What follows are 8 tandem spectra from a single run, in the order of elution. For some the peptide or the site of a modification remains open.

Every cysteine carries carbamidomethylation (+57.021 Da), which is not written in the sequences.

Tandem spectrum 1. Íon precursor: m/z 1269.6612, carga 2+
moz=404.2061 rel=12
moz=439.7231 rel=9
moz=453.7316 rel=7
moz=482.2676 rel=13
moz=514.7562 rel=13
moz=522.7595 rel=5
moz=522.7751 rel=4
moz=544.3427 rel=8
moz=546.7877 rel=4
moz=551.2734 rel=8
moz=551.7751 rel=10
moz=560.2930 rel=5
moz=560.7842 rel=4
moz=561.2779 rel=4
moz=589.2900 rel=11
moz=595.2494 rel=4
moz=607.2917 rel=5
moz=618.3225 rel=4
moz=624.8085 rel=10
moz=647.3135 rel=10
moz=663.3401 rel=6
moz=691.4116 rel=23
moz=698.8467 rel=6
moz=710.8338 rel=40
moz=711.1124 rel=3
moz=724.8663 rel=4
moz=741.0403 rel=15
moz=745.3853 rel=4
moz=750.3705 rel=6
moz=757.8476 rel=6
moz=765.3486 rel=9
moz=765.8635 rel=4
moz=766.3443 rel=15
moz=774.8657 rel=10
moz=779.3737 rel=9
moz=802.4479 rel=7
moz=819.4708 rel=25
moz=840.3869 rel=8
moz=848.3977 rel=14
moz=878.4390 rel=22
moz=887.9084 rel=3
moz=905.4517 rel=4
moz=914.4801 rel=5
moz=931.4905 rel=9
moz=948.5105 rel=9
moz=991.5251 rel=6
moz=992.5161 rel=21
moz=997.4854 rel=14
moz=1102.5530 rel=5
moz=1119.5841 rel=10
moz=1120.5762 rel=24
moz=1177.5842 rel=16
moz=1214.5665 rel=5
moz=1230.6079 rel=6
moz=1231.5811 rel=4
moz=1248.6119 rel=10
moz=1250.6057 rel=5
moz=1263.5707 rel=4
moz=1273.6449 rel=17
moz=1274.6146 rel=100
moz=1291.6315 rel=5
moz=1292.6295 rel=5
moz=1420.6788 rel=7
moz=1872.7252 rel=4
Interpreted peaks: 779.3737 b(7), 878.4390 b(8) +V, 991.5251 b(9) +L, 1120.5762 b(10) +E, 1177.5842 b(11) +G, 589.2900 b(11)++, 1291.6315 b(12) +N, 1420.6788 b(13) +E, 710.8338 b(13)++, 774.8657 b(14)++ +Q, 848.3977 b(15)++ +F, 997.4854 b(18)++ +INA, 647.3135 b(6)-NH3, 1102.5530 b(10)-H2O, 1274.6146 b(12)-NH3, 765.8635 b(14)-H2O++, 766.3443 b(14)-NH3++, 1292.6295 b(12) 13C
Putative peptide: LGEHNIDVLEGNEQFINAAKIIT [probable]

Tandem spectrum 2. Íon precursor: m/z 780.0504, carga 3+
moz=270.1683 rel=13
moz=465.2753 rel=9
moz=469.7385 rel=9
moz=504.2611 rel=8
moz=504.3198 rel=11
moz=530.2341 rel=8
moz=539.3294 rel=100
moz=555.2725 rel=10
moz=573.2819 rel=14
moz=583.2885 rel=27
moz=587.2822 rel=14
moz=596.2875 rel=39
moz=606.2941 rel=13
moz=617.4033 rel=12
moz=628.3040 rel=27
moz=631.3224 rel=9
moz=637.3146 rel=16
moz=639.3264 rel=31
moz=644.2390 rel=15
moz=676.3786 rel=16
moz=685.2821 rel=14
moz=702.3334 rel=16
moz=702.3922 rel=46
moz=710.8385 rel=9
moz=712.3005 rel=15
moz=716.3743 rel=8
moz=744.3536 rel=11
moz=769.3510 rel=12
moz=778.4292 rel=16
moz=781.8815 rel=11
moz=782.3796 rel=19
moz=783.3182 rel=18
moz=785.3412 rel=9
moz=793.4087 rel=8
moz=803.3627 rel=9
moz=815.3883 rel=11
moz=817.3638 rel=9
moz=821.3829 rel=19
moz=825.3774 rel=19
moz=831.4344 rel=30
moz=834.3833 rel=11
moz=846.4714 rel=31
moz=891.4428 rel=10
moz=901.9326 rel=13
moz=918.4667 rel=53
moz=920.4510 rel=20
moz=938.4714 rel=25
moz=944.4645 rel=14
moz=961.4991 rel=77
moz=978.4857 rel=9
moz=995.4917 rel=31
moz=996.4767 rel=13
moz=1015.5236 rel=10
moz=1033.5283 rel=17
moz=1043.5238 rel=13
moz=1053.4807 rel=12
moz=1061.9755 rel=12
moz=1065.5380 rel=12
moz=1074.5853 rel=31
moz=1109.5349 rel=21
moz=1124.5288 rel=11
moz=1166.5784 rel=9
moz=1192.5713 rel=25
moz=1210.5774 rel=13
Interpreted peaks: 539.3294 y(5), 270.1683 y(5)++, 702.3922 y(6) +Y, 831.4344 y(7) +E, 918.4667 y(8) +S, 1065.5380 y(9) +F, 1166.5784 y(10) +T, 944.4645 b(8), 1043.5238 b(9) +V, 637.3146 b(11)++ +ET, 710.8385 b(12)++ +F, 583.2885 b(5)-H2O, 628.3040 b(11)-H2O++, 702.3334 b(12)-NH3++, 1015.5236 a(9)
Putative peptide: (+42.01)-MTPTKPM(+15.99)VVETFSEYPPLGR [outside chance] or (+42.01)-M(+15.99)TPTKPMVVETFSEYPPLGR [outside chance]
Same sequence; the site is what is uncertain.

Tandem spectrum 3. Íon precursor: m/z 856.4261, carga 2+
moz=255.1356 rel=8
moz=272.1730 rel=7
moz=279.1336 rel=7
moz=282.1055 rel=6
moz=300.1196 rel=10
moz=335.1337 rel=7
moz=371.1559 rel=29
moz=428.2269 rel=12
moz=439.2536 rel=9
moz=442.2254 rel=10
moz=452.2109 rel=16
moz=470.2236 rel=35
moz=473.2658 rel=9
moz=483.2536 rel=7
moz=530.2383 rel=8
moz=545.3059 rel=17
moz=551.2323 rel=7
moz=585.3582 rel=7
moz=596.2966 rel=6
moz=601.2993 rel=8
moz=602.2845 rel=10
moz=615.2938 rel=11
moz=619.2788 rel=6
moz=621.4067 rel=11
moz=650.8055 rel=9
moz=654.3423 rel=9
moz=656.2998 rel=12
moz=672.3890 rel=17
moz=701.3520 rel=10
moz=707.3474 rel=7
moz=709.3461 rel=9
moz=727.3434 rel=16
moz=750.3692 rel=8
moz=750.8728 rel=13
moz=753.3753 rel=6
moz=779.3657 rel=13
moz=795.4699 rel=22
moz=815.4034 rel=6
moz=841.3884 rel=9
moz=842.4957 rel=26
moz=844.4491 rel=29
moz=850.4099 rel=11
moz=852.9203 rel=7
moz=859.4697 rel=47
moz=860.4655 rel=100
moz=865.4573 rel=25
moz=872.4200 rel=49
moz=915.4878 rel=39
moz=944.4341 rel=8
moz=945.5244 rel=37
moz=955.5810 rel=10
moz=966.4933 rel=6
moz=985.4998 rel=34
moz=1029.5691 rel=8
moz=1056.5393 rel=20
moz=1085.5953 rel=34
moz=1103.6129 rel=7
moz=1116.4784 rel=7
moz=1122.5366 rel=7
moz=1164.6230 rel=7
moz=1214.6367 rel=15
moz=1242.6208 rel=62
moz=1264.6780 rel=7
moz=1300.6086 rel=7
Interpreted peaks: 272.1730 y(2) +PR, 602.2845 y(6), 701.3520 y(7) +V, 815.4034 y(8) +N, 872.4200 y(9) +G, 985.4998 y(10) +L, 1056.5393 y(11) +A, 1242.6208 y(12) +W, 300.1196 b(2) +(+42.01)-EQ, 371.1559 b(3) +A, 470.2236 b(4) +V, 656.2998 b(5) +W, 727.3434 b(6) +A, 282.1055 b(2)-H2O, 452.2109 b(4)-H2O, 442.2254 a(4), 428.2269 internal AVWA
Putative peptide: (+42.01)-EQAVWALGNVAGDSPR [probable]

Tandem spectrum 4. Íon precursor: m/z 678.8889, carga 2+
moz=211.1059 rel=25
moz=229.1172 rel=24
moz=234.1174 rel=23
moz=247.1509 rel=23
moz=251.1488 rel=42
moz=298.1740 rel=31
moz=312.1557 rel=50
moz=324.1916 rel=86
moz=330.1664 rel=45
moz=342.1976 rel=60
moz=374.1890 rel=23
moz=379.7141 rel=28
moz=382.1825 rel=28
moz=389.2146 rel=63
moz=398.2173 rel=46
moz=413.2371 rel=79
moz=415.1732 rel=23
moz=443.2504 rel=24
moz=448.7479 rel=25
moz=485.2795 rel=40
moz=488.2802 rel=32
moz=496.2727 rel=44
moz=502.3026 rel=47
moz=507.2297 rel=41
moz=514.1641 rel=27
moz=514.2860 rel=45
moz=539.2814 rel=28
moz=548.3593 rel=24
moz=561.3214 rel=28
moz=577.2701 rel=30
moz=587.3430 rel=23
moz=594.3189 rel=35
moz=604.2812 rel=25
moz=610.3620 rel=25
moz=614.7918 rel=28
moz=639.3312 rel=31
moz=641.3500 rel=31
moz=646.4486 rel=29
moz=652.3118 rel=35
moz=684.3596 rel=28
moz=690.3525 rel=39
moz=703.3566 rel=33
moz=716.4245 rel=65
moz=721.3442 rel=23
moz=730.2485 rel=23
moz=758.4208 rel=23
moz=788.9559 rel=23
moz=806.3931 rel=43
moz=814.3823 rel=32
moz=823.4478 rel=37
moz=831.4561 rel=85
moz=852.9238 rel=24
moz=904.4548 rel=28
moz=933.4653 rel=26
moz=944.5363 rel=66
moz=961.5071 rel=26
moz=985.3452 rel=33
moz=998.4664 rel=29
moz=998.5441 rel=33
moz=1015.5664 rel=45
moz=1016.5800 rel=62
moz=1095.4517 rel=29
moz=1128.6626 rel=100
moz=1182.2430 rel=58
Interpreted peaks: 389.2146 y(3) +NQK, 502.3026 y(4) +L, 716.4245 y(6) +TI, 831.4561 y(7) +D, 944.5363 y(8) +I, 1015.5664 y(9) +A, 1128.6626 y(10) +I, 229.1172 b(2) +(+26.02)-TT, 342.1976 b(3) +I, 413.2371 b(4) +A, 641.3500 b(6) +ID, 485.2795 y(4)-NH3, 998.5441 y(9)-NH3, 211.1059 b(2)-H2O, 324.1916 b(3)-H2O, 312.1557 internal IDT-H2O, 330.1664 internal IDT, 443.2504 internal IDTI
Putative peptide: (+26.02)-TTIAIDTILNQK [probable]

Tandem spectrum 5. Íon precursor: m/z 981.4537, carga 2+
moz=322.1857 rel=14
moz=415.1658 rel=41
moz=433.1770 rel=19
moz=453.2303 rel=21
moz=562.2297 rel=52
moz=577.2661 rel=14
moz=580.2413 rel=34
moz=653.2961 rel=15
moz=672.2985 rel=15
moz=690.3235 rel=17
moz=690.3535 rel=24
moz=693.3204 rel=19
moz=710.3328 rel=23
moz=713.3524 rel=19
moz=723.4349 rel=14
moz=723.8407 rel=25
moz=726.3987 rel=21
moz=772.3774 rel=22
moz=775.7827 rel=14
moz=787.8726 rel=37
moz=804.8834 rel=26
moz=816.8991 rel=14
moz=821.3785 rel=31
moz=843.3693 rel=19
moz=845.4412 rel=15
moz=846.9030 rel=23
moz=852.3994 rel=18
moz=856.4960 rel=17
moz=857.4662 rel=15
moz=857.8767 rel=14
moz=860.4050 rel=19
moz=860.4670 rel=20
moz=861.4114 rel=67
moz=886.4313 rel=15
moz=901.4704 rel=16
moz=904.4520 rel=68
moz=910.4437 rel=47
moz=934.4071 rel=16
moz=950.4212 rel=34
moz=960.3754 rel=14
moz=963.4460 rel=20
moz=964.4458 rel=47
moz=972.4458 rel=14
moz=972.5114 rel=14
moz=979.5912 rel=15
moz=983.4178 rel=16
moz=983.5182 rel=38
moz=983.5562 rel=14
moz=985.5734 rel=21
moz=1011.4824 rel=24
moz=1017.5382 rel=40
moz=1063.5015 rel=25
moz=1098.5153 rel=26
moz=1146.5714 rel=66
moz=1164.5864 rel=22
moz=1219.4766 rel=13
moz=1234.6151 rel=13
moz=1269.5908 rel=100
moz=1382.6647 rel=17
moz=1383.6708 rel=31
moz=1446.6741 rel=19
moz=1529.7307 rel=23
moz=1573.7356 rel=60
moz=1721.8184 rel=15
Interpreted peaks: 322.1857 y(2) +FR, 453.2303 y(3) +M, 710.3328 y(5) +QE, 910.4437 y(7) +SI, 1011.4824 y(8) +T, 1098.5153 y(9) +S, 1269.5908 y(11) +GN, 1382.6647 y(12) +I, 1529.7307 y(13) +F, 433.1770 b(4), 580.2413 b(5) +F, 693.3204 b(6) +I, 886.4313 y(16)-NH3++, 415.1658 b(4)-H2O, 562.2297 b(5)-H2O, 934.4071 b(9)-NH3, 972.4458 parent-H2O++
Putative peptide: (+26.02)-M(+15.99)ASTFIGNSTSIQEMFR [probable]

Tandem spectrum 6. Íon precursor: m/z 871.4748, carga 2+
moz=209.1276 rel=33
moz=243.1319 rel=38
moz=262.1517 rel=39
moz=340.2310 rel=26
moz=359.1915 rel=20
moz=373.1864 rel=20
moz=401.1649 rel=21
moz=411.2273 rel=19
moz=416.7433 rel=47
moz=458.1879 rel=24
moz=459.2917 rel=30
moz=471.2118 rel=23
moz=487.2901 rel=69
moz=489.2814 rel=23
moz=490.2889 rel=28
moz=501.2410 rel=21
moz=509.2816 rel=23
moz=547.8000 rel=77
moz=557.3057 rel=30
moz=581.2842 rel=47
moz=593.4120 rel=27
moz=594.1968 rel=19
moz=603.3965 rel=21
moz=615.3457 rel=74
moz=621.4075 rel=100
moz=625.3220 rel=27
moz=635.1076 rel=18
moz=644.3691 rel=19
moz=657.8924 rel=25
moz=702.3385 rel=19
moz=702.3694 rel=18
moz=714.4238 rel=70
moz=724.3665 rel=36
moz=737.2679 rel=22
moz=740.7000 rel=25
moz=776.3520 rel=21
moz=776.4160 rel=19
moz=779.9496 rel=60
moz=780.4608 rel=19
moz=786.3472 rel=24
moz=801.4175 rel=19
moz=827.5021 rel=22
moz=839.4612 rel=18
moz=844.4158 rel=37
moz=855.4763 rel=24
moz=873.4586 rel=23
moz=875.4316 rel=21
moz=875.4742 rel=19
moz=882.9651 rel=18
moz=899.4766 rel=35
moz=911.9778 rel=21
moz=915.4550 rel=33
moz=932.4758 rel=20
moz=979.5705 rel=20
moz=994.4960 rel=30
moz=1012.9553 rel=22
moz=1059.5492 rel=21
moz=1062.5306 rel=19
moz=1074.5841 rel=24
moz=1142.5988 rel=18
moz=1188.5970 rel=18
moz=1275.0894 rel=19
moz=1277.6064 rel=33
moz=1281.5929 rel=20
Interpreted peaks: 615.3457 y(5), 844.4158 y(7) +ND, 915.4550 y(8) +A, 487.2901 b(4), 714.4238 b(6) +LN, 827.5021 b(7) +L, 209.1276 b(2)-H2O
Putative peptide: (+26.02)-VTLFLNLANDPTIER [uncertain]

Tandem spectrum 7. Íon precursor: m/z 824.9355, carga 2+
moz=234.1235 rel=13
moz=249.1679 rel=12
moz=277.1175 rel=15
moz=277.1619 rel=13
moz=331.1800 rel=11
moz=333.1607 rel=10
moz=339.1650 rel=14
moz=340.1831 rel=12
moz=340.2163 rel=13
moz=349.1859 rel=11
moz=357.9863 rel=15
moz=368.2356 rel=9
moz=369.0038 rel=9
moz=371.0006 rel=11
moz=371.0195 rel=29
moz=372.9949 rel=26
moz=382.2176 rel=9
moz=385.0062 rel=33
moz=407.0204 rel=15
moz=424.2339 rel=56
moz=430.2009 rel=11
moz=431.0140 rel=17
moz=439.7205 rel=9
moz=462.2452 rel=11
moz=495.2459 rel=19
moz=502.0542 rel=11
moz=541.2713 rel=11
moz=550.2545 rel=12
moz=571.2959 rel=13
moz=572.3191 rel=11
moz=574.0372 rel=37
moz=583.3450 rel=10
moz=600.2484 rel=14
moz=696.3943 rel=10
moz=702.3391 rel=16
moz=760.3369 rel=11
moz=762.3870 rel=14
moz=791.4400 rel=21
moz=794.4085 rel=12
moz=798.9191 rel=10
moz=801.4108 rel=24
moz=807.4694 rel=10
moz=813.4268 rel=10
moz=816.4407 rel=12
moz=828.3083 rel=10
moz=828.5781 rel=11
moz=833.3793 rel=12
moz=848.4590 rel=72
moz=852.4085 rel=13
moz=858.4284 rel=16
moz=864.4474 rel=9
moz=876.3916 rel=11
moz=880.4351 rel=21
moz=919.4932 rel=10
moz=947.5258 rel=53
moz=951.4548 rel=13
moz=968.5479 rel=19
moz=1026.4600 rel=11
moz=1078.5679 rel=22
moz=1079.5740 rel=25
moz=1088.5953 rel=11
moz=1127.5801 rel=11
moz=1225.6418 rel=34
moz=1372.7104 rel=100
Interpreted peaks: 791.4400 y(7), 848.4590 y(8) +G, 947.5258 y(9) +V, 1078.5679 y(10) +M, 1225.6418 y(11) +F, 1372.7104 y(12) +F, 277.1619 b(2) +(+26.02)-LH, 424.2339 b(3) +F, 571.2959 b(4) +F, 702.3391 b(5) +M, 801.4108 b(6) +V, 858.4284 b(7) +G, 249.1679 a(2), 1079.5740 y(10) 13C
Putative peptide: (+26.02)-LHFFMVGFAPLTSR [uncertain]

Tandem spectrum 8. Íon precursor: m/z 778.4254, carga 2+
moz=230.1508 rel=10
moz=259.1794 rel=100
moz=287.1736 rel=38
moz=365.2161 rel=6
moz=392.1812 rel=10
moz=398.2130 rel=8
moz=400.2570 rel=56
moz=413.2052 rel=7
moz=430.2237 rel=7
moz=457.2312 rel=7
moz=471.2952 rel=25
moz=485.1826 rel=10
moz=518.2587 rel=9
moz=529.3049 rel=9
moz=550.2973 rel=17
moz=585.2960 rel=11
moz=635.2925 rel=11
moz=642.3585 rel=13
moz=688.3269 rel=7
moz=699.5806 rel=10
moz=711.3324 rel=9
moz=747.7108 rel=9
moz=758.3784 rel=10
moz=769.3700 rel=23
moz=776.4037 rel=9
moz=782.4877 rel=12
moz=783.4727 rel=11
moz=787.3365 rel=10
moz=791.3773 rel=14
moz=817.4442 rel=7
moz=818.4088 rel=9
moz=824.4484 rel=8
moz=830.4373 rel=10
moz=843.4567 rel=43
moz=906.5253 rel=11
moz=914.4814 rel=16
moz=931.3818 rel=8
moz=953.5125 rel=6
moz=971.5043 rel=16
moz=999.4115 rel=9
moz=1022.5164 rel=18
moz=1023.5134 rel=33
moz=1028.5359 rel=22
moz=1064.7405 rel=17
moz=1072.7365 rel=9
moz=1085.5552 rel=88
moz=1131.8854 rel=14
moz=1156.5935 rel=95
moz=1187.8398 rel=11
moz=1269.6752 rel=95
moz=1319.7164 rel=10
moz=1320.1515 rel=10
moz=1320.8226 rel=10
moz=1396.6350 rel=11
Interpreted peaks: 843.4567 y(7), 914.4814 y(8) +A, 971.5043 y(9) +G, 1028.5359 y(10) +G, 1085.5552 y(11) +G, 1156.5935 y(12) +A, 1269.6752 y(13) +I, 287.1736 b(2) +(+26.02)-FL, 400.2570 b(3) +I, 471.2952 b(4) +A, 642.3585 b(7) +GGG, 953.5125 y(9)-H2O, 259.1794 a(2)
Putative peptide: (+26.02)-FLIAGGGAPEIELSR [probable]

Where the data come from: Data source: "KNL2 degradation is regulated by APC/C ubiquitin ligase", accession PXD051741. Material from Arabidopsis thaliana was analysed. Proteins were proteolysed with trypsin. The peptides were measured on maXis.